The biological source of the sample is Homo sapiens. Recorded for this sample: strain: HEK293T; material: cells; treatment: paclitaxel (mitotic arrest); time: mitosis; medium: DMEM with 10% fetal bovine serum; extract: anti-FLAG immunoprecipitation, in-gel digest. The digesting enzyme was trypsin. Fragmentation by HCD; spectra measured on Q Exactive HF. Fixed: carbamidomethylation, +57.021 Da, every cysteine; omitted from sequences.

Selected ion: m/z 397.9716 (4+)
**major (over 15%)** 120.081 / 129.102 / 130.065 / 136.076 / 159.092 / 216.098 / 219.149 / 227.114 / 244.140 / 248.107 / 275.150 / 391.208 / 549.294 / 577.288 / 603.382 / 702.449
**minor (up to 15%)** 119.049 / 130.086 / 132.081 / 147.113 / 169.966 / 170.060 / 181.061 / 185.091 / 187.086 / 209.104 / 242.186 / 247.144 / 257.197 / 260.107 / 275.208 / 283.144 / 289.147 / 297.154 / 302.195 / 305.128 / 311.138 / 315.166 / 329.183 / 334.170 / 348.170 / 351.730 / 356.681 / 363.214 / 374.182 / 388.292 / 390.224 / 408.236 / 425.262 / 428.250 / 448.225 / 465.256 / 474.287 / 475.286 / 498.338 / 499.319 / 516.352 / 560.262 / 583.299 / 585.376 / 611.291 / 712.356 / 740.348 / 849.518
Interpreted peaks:
147.11: y1
275.21: y2
388.29: y3
516.35: y4
603.38: y5
302.20: y5^2
702.45: y6
351.73: y6^2
849.52: y7
425.26: y7^2
244.14: b2
391.21: b3
577.29: b4
289.15: b4^2
740.35: b5
129.10: y1-18
130.09: y1-17
257.20: y2-18
498.34: y4-18
499.32: y4-17
585.38: y5-18
227.11: b2-17
374.18: b3-17
560.26: b4-17
363.21: a3
549.29: a4
712.36: a5
216.10: int SQ
219.15: int FV-28
242.19: int LK
247.14: int FV
283.14: int YF-28
297.15: int VSQ-18
311.14: int YF
315.17: int VSQ
329.18: int SQL
428.25: int VSQL
120.08: F immonium
136.08: Y immonium
159.09: W immonium
Peptide: SRFWYFVSQLKK
Match probability: 99%
Modified residues: none
Elemental formula: C78H113N19O17
Precursor mass error: +0.7 ppm
Explained intensity: 79%
Backbone bonds with an ion: 10 of 11
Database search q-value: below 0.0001
Source protein: Large ribosomal subunit protein eL20 (RPL18A, Q02543)
Position in protein: 42-53
Order not fixed by the main ion series: S1-R2